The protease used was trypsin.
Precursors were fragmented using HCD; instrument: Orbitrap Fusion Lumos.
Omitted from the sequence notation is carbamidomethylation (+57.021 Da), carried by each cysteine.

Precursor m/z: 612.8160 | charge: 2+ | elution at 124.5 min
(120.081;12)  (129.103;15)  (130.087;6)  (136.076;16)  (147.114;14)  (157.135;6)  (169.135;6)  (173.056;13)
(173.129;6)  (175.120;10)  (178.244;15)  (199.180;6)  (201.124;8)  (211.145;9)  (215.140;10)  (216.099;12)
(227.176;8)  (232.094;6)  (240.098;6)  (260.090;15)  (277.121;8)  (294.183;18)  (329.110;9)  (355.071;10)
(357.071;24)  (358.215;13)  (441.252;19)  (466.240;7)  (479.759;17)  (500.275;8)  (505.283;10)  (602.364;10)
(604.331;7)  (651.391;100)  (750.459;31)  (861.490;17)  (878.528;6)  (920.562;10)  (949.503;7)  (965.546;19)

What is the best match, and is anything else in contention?
DGSSQVPLFFK (prob. 99%)

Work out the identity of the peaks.
120.081 F immonium, 129.103 y1-H2O+, 130.087 y1-NH3+, 147.114 y1+, 173.056 b2+, 211.145 internal-PL, 216.099 internal-SQ, 232.094 a3+, 260.090 b3+, 294.183 y2+, 329.110 b4-H2O+, 358.215 internal-PLF, 441.252 y3+, 505.283 internal-PLFF, 651.391 y5+, 750.459 y6+, 861.490 y7-NH3+, 965.546 y8+

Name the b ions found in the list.
b2 and b3.

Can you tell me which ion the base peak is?
The signal at m/z 651.391 is annotated y5+: the last 5 residues (PLFFK), charge 1+.

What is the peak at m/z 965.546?
Ion: y8+. m/z: 965.546. Corresponds to the last 8 residues (SQVPLFFK), charge 1+.

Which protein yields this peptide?
TBC1 domain family member 15 (tbc-14, A0A164D380), residues 145 to 155.